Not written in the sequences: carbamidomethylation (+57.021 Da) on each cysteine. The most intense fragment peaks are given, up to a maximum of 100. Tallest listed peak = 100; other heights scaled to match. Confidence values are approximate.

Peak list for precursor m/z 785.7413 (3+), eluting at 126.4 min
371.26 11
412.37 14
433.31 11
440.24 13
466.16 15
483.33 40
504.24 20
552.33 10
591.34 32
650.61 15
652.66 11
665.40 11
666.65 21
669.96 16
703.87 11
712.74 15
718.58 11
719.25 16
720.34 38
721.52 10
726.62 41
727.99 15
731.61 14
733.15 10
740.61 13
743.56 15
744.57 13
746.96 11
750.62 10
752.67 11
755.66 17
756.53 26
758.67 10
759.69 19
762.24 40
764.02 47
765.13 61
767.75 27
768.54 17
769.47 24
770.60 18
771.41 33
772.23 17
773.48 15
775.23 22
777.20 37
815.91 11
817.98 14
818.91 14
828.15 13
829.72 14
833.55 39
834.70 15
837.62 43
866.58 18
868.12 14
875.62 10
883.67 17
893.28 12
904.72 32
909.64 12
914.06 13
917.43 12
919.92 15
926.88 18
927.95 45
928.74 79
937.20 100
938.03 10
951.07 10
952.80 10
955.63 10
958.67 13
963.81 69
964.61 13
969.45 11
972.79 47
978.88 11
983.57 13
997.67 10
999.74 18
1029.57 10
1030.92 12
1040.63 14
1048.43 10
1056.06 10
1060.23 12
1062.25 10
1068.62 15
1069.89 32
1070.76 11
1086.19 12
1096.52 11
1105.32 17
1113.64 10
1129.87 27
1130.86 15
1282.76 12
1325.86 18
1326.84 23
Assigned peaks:
y18 2+	937.20
y19 2+	972.79
b14 2+	726.62
b5	483.33
b15 2+	762.24
y8	833.55
y7	720.34
y6	591.34
b21 2+	1069.89
y5	504.24
b22 2+	1105.32
b13 2+	669.96
y8 M+1	834.70
b4	412.37
y21 2+	1086.19
y4	433.31
y7 M+1	721.52
First choice: AINIAPDSQDLAEIAIESANTAK, 90%
Modifications: none | Precursor error: +2.3 ppm | Intensity explained: 26% | Bonds covered: 12 of 22 | Source protein: Phosphate acetyltransferase (pta, P39646) | Residues: 168-190 | Protein's organism: Bacillus subtilis

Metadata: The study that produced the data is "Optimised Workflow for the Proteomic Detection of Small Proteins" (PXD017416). The origin of the sample is Bacillus subtilis subsp. subtilis str. 168. The sample: strain: 168 trp+; material: cells; extract: Lys-C digest; method: LTQ Orbitrap Elite, CID. The data were collected using CID fragmentation. Fragment masses are of low resolution, good to about 0.5 m/z.